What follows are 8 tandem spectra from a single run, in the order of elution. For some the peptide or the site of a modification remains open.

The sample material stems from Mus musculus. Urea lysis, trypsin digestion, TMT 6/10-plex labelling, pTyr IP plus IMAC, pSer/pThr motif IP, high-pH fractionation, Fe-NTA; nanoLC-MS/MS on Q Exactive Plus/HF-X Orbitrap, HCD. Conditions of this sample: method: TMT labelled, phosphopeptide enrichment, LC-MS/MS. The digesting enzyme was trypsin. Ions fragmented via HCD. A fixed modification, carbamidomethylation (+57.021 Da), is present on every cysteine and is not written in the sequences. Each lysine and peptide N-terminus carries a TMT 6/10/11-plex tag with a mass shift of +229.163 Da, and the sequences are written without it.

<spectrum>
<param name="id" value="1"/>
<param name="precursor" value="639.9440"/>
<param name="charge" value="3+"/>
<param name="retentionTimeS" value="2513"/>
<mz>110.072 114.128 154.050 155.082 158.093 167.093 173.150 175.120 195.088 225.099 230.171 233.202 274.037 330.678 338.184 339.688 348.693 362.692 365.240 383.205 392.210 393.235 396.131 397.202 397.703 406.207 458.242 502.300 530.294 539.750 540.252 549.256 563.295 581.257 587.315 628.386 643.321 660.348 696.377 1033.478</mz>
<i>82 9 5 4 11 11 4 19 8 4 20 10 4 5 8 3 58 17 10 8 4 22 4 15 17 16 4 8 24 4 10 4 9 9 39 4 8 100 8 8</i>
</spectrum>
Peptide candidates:
1) YHGHSM(ox)SDPGVS(ph)YR (very high, 99%)
Cleavages seen: 7 of 13; Protein match: Pyruvate dehydrogenase E1 component subunit alpha, somatic form, mitochondrial (Pdha1, P35486); Location: 289-302
Marked peaks:
110.07  imm H
155.08  internal PG
158.09  y1-NH3
167.09  internal HG-CO
175.12  y1
195.09  internal HG
225.10  internal HS
230.17  cleaved tag
330.68  y6-H3PO4++
338.18  y2
362.69  b4++
365.24  a1
393.24  b1
397.20  b5-H2O++
406.21  b5++
502.30  a2
530.29  b2
563.30  y5-H3PO4
587.32  b3
660.35  y6-H3PO4

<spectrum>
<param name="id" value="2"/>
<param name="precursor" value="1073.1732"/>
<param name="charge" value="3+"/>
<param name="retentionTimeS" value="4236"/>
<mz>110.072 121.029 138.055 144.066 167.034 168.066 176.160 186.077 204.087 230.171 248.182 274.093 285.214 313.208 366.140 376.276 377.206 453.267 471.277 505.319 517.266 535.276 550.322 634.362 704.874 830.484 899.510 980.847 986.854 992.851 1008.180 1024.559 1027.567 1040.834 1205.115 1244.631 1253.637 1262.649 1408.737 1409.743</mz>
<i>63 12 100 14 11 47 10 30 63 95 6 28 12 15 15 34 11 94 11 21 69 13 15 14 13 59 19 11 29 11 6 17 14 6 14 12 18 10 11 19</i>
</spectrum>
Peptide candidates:
1) M(ox)AS(ph)PPPSGPPSAAHTPFHQS(ph)PVEEK (low, 45%)
2) M(ox)ASPPPS(ph)GPPSAAHTPFHQS(ph)PVEEK (very low, 20%)
3) M(ox)ASPPPSGPPSAAHT(ph)PFHQS(ph)PVEEK (very low, 15%)
4) M(ox)ASPPPSGPPS(ph)AAHTPFHQS(ph)PVEEK (very low, 5%)
The peaks do not settle the modification site.
Protein match: Microtubule-associated protein 1A (Map1a, Q9QYR6); Location: 989-1013
Marked peaks (top candidate):
110.07  imm H
230.17  cleaved tag
376.28  y1
377.21  b1
505.32  y2
517.27  b3-H3PO4
634.36  y3
704.87  y10-H3PO4++
830.48  y5
899.51  y6-H3PO4
1027.57  y7-H3PO4
1408.74  y10-H3PO4
1409.74  y10-H3PO4 M+1

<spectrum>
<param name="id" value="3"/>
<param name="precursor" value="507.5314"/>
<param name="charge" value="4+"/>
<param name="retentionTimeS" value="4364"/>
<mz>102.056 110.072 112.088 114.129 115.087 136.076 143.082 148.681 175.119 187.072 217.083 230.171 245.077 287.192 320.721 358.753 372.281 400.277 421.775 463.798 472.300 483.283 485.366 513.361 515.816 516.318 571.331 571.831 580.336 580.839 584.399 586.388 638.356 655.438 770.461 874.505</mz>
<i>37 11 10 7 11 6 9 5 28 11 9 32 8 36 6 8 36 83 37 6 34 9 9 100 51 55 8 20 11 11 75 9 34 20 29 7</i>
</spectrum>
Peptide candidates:
1) GILAADESTGS(ph)IAKR (high, 95%)
Cleavages seen: 8 of 14
Marked peaks:
102.06  imm E
112.09  imm R-NH3
115.09  internal AA-CO
143.08  internal AA
175.12  y1
187.07  internal AD
217.08  internal ES
230.17  cleaved tag
245.08  internal DE
287.19  b1
358.75  y4++
372.28  a2
400.28  b2
421.78  y6-H3PO4++
472.30  y7-H3PO4++
485.37  a3
513.36  b3
515.82  y8-H3PO4++
516.32  y8-H3PO4++ M+1
580.34  y9-H3PO4++
580.84  y9-H3PO4++ M+1
584.40  b4
586.39  y3-NH3
655.44  b5
770.46  b6

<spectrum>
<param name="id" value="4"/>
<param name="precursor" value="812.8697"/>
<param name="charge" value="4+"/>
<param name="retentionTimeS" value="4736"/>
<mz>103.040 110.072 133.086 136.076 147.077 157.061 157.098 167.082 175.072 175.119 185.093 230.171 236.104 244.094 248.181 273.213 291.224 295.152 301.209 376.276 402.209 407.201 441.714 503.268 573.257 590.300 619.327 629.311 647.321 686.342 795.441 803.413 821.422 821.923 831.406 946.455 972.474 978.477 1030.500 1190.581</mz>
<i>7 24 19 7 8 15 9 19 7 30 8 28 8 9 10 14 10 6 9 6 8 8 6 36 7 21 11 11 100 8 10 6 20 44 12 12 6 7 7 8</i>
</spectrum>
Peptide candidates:
1) ASDSGPSSSSSSSSS(ph)PPRTPFPYITCHR (very low, 35%)
2) ASDSGPSSS(ph)SSSSSSPPRTPFPYITCHR (very low, 10%)
3) ASDSGPSSSS(ph)SSSSSPPRTPFPYITCHR (very low, 5%)
4) ASDSGPSS(ph)SSSSSSSPPRTPFPYITCHR (very low, 5%)
5) something unlisted (low, 45%)
The peaks do not settle the modification site.
Marked peaks (top candidate):
110.07  imm H
136.08  imm Y
147.08  internal SS-CO
157.06  internal SS-H2O
157.10  internal PS-CO
167.08  internal PS-H2O
175.07  internal SS
175.12  y1
185.09  internal PS
230.17  cleaved tag
273.21  a1
295.15  y2-NH3
301.21  b1
503.27  b3
573.26  y4
590.30  b4
619.33  a5
629.31  b5-H2O
647.32  b5
686.34  y5
803.41  a7
821.42  y13++
831.41  b7
946.46  y7
1190.58  y9

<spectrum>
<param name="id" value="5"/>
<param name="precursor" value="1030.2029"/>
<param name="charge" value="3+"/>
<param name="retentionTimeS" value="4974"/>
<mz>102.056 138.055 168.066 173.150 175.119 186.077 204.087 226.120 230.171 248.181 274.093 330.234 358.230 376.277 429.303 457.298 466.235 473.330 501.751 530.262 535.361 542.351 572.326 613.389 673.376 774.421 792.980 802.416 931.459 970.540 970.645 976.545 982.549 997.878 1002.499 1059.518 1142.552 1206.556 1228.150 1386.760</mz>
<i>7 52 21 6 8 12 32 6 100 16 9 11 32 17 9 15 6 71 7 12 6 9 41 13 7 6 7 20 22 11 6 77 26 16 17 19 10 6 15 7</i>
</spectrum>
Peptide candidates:
1) QVDTEEAGM(ox)VTAATASNVKAS(ph)PK (very high, 99%)
Cleavages seen: 11 of 22; Protein match: PC4 and SFRS1-interacting protein (Psip1, Q99JF8); Location: 156-178
Marked peaks:
102.06  imm E
230.17  cleaved tag
330.23  a1
358.23  b1
376.28  y1
429.30  a2
457.30  b2
473.33  y2
535.36  y6-H3PO4++
542.35  y3-H3PO4
572.33  b3
613.39  y4-H3PO4
673.38  b4
774.42  a5
792.98  y12-H3PO4++
802.42  b5
931.46  b6
970.65  y5-H3PO4
1002.50  b7
1059.52  b8
1142.55  b9-CH4SO
1206.56  b9

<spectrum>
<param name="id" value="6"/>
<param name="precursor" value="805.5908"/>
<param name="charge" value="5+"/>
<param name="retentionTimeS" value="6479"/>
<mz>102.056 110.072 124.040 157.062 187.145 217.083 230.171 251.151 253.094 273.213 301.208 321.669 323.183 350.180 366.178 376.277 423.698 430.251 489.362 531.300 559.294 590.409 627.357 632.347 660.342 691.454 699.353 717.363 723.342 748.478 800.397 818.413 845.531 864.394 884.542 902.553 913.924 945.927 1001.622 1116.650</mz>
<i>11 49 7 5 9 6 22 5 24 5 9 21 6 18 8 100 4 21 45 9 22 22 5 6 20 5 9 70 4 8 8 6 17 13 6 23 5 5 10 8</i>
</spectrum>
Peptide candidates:
1) AEETGM(ox)SSEDDGLPRS(ph)PPEM(ox)SLLHDVGPGTTIK (low, 40%)
2) AEETGM(ox)S(ph)SEDDGLPRSPPEM(ox)SLLHDVGPGTTIK (very low, 25%)
3) AEETGM(ox)SS(ph)EDDGLPRSPPEM(ox)SLLHDVGPGTTIK (very low, 20%)
4) AEETGM(ox)SSEDDGLPRSPPEM(ox)S(ph)LLHDVGPGTTIK (very low, 10%)
The peaks do not settle the modification site.
Protein match: Capping protein inhibiting regulator of actin like (Cracdl, E9Q3M9); Location: 147-179
Marked peaks (top candidate):
102.06  imm E
110.07  imm H
217.08  internal SE
230.17  cleaved tag
251.15  internal LH
253.09  internal HD
273.21  a1
301.21  b1
366.18  internal LHD
376.28  y1
430.25  b2
489.36  y2
531.30  a3
559.29  b3
590.41  y3
627.36  y10++
632.35  a4
660.34  b4
691.45  y4
699.35  b5-H2O
717.36  b5
748.48  y5
800.40  b6-CH4SO
845.53  y6
864.39  b6
884.54  y7-H2O
902.55  y7
1001.62  y8
1116.65  y9

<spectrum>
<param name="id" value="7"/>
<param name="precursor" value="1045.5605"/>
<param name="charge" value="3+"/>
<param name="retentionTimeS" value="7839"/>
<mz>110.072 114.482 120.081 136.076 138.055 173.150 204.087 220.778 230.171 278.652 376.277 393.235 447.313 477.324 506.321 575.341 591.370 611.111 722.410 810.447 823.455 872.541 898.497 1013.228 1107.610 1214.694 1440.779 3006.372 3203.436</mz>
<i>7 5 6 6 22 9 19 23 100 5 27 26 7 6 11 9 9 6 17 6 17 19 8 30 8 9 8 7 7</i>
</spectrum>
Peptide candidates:
1) YLS(ph)FTPPEKDGFPSGTPALNTK (moderate, 65%)
2) YLSFT(ph)PPEKDGFPSGTPALNTK (very low, 25%)
The peaks do not settle the modification site.
Protein match: Serine/threonine-protein kinase PAK 2 (Pak2, Q8CIN4); Location: 139-160
Marked peaks (top candidate):
120.08  imm F
136.08  imm Y
230.17  cleaved tag
376.28  y1
393.24  b1
477.32  y2
506.32  b2
575.34  b3-H3PO4
591.37  y3
722.41  b4-H3PO4
823.46  b5-H3PO4
872.54  y6
1107.61  y17++
1214.69  y10

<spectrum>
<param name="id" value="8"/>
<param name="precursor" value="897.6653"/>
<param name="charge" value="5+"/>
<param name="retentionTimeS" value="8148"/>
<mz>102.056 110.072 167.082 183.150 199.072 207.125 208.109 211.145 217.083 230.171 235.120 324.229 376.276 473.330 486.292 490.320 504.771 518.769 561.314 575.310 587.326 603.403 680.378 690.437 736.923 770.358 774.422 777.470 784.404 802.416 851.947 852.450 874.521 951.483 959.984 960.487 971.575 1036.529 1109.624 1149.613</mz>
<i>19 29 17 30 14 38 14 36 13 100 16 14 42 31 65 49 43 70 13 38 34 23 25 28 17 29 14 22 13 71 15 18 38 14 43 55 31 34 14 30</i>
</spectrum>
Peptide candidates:
1) IEDSQPHIPLIDDTDLEEDAALKQNSS(ph)PPSSLNK (moderate, 75%)
2) IEDSQPHIPLIDDTDLEEDAALKQNS(ph)SPPSSLNK (very low, 15%)
The peaks do not settle the modification site.
Protein match: Plasma membrane calcium-transporting ATPase 2 (Atp2b2, Q9R0K7); Location: 1130-1163
Marked peaks (top candidate):
102.06  imm E
110.07  imm H
183.15  internal IP-CO
199.07  internal DT-H2O
207.13  internal PH-CO
211.15  internal IP
217.08  internal DT
230.17  cleaved tag
235.12  internal PH
324.23  internal IPL
376.28  y1
486.29  y7++
490.32  y2
518.77  b7++
575.31  b8++
587.33  b3
603.40  y3
680.38  b10++
690.44  y4
736.92  b11++
774.42  a5
777.47  y5
784.40  b5-H2O
802.42  b5
851.95  b13++
852.45  b13++ M+1
874.52  y6
959.98  b15++
960.49  b15++ M+1
971.58  y7
1036.53  b7
1149.61  b8